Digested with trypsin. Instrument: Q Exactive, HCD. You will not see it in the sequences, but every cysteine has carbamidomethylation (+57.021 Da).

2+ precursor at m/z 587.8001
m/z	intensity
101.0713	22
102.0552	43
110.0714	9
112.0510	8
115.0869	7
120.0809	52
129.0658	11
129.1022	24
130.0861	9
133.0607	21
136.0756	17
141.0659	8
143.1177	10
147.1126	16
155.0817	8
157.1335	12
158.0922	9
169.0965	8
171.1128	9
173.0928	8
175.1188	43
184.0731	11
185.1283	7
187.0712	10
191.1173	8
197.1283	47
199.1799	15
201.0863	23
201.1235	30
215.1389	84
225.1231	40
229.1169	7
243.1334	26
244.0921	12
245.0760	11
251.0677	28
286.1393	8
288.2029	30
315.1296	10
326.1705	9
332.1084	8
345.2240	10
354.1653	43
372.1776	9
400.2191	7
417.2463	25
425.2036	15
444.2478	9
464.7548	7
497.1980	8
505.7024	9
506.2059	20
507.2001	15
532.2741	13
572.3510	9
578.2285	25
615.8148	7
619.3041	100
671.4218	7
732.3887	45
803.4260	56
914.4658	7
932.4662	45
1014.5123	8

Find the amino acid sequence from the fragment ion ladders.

The neutral mass is 1173.586 Da for the 2+ precursor at m/z 587.8001.

y fragments, read from the C-terminus, starting with one water and one proton (19.018):
y1 175.1188: +156.1010 = R
y2 288.2029: +113.0841 = L/I
y3 417.2463: +129.0434 = E
y4 532.2741: +115.0278 = D
y5 619.3041: +87.0300 = S
y6 732.3887: +113.0846 = L/I
y7 803.4260: +71.0373 = A
y8 932.4662: +129.0402 = E
End of the y ladder to MH+: 242.13 = perhaps E + L/I, or K + N (order unknown)

The b-ion series, read from the N-terminus, with a start of 1.007 (one proton):
b2 243.1334: +242.1261 = perhaps E + L/I, or K + N (order unknown)
b3 372.1776: +129.0442 = E

Sequence with mass gaps: [gap 242.1261]EALSDELR. I and L are not distinguished.

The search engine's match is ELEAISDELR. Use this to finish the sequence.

242.1261 Da is EL, whose residues add up to 242.127.
The peptide's calculated mass is 1173.588 Da.

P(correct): 99%
Ions assigned: 102.0552 a1, 157.1335 int(AI-CO), 158.0922 y1-NH3, 173.0928 int(EA-CO), 175.1188 y1, 185.1283 int(AI), 201.0863 int(EA), 201.1235 int(IS), 215.1389 a2, 225.1231 b2-H2O, 243.1334 b2, 245.0760 int(DE), 288.2029 y2, 332.1084 int(SDE), 354.1653 b3-H2O, 372.1776 b3, 400.2191 y3-NH3, 417.2463 y3, 425.2036 b4-H2O, 532.2741 y4, 619.3041 y5, 732.3887 y6, 803.4260 y7, 914.4658 y8-H2O, 932.4662 y8